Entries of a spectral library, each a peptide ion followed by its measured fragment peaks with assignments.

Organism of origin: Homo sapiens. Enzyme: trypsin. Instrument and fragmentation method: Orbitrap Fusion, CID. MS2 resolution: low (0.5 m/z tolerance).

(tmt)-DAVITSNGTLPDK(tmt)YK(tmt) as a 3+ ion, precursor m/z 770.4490
376.33 [142] = y1; 416.31 [178] = b2; 448.96 [885] = y3^2; 504.98 [158]; 515.38 [351] = b3; 554.89 [999] = y5^2;
573.43 [323]; 611.41 [254]; 628.37 [330] = b4; 675.45 [205]; 704.09 [158]; 716.79 [137];
729.39 [276] = b5; 734.89 [345]; 738.47 [312]; 741.29 [146]; 743.40 [135]; 747.31 [164] = y9^2;
749.24 [527]; 752.71 [202]; 755.61 [384]; 758.23 [125]; 761.50 [166]; 791.12 [130] = y10^2;
841.23 [181] = y11^2; 886.04 [145] = b13^2; 896.48 [131] = y3; 897.94 [425] = y12^2; 947.52 [258] = y13^2; 966.84 [301];
968.01 [190]; 983.06 [216] = y14^2; 1040.56 [179]; 1067.36 [131]; 1076.33 [661]; 1077.65 [845];
1088.21 [161]; 1108.39 [590] = y5; 1109.37 [238] = y5 13C; 1413.75 [155] = b12
Posterior probability: 0.99

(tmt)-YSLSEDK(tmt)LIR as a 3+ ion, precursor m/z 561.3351
175.23 [61] = y1; 230.25 [89]; 376.30 [51]; 379.97 [657] = y4^2; 428.24 [35]; 437.64 [208] = y5^2;
471.42 [42]; 473.48 [42]; 480.36 [39] = b2; 539.87 [398]; 543.37 [33]; 545.45 [61] = y7^2;
546.36 [46]; 547.38 [34]; 549.32 [31]; 551.37 [34]; 552.57 [55]; 555.31 [73];
583.11 [52]; 584.39 [47]; 593.58 [71]; 602.02 [62] = y8^2; 604.50 [40]; 641.54 [320] = b7^2;
645.54 [120] = y9^2; 680.37 [35] = b4; 683.95 [112]; 688.94 [39]; 698.05 [517] = b8^2; 727.11 [148];
740.17 [58]; 740.90 [54]; 754.85 [610] = b9^2; 758.55 [31] = y4; 762.75 [406]; 764.42 [999];
777.01 [54]; 809.31 [51] = b5; 924.24 [223] = b6; 925.31 [68] = b6 13C
Posterior probability: 0.99